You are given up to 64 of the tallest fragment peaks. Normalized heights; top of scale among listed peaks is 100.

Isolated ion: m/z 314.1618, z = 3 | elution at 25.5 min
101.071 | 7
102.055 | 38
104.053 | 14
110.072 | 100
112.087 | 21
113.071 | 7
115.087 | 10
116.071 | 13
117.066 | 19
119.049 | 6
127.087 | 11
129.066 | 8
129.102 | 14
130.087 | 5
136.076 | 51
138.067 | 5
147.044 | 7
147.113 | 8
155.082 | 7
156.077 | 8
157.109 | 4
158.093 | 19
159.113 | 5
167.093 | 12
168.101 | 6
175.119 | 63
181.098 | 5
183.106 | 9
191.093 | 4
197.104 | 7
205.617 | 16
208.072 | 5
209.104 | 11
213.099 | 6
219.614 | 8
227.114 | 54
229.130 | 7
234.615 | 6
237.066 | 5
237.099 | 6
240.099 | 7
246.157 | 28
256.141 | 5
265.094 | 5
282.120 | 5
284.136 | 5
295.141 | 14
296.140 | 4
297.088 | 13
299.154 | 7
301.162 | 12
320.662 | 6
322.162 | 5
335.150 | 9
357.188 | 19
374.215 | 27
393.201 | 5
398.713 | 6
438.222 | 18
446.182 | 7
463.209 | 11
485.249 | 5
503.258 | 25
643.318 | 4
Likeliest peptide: [+57.0215]-SRHEQAR (prob. 0.80)
Precursor neutral mass: 939.464 Da
Ion assignments:
mz,ion
175.119,y1
246.157,y2
374.215,y3
503.258,y4
320.662,y5(2+)
398.713,y6(2+)
301.162,b2
438.222,b3
219.614,b3(2+)
284.136,b4(2+)
157.109,y1-18
158.093,y1-17
229.130,y2-17
357.188,y3-17
485.249,y4-18
117.066,a1
101.071,imm Q
102.055,imm E
110.072,imm H
112.087,imm R-17

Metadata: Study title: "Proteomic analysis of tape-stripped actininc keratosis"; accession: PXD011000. The sample originates from Homo sapiens. Experimental condition: material: skin stratum corneum (tape strip); clinical group: actinic keratosis lesion. Proteins were digested with trypsin. Instrument = Q Exactive; fragmentation = HCD.